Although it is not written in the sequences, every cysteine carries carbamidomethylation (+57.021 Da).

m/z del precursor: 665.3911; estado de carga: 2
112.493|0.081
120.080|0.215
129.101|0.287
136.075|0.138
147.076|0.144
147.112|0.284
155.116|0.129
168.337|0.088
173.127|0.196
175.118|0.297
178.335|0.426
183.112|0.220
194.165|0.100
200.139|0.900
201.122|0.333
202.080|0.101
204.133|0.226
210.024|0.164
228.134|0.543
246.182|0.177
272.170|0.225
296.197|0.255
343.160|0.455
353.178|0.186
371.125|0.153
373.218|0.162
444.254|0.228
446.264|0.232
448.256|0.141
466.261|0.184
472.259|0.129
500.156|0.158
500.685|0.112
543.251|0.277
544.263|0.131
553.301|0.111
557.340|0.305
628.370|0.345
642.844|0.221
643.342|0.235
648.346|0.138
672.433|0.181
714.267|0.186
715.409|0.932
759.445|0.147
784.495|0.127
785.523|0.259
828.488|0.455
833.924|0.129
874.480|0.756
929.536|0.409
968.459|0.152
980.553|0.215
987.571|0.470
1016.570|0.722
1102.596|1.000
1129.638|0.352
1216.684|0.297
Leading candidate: ISLSTLSAIATPR
Estimated confidence: very high
Alternatives: -
Mods: none
Theoretical neutral mass: 1328.7664 Da
Share of listed intensity explained: 33%
Protein match: Sperm microtubule associated protein 2-like (SPMAP2L, P0DJG4)
Observed mass: 1328.768 Da
Peak identities:
ion	m/z
a2	173.13
y1	175.12
b2-H2O	183.11
b2	201.12
y2	272.17
b3-H2O	296.20
y3	373.22
y4	444.25
y5	557.34
y6	628.37
y7	715.41
y8	828.49
y9	929.54
y10	1016.57
y12	1216.68

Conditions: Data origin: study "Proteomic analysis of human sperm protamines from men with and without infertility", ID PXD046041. Species sampled: Homo sapiens. Sample details: material: sperm; extract: acid-extracted protamines, gel bands of protamine 1 and 2. Peptides were generated by digestion with trypsin. The instrument was Orbitrap Fusion Lumos.